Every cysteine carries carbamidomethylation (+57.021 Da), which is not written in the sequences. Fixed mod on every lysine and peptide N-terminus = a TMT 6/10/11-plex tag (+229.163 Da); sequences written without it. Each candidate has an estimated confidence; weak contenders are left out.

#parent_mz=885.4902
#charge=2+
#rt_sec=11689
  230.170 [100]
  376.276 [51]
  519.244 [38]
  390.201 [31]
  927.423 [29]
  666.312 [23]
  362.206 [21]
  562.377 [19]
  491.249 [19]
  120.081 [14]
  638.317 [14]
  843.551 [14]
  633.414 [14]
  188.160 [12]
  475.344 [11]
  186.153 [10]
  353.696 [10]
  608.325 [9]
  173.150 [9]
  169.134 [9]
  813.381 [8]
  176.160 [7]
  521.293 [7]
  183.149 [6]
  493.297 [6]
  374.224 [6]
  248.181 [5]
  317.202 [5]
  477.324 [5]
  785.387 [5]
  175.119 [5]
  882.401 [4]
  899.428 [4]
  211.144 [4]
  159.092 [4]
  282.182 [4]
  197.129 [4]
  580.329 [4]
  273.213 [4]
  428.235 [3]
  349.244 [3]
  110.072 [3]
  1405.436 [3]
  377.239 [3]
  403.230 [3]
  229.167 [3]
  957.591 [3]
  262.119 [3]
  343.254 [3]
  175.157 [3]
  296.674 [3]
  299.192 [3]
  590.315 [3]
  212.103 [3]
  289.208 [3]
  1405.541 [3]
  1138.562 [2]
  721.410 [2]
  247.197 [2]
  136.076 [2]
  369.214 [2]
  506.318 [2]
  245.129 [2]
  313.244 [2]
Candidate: CEFFNPLASVK
Confidence: almost certain
Mods: only the fixed ones
Monoisotopic mass: 1768.9588 Da
Share of listed intensity explained: 71%
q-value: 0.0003
Stretches of unproven order: P6-L7
Annotated peaks:
immonium F 120.081
internal PL-CO 183.149
internal PL 211.144
internal NP 212.103
tag ion 230.170
internal FN 262.119
internal PLA 282.182
a1+ 362.206
internal PLAS 369.214
y1+ 376.276
b1+ 390.201
y2+ 475.344
a2+ 491.249
b2+ 519.244
y3+ 562.377
y4+ 633.414
a3+ 638.317
b3+ 666.312
a4+ 785.387
b4+ 813.381
y6+ 843.551
a5+ 899.428
b5+ 927.423
y7+ 957.591

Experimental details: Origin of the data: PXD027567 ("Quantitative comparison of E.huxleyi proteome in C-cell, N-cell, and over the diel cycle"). Organism: Emiliania huxleyi. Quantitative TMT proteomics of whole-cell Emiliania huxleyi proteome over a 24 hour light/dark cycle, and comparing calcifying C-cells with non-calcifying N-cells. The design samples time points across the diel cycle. Proteolytic enzyme: trypsin. Note that the data were acquired on Q Exactive HF with HCD fragmentation.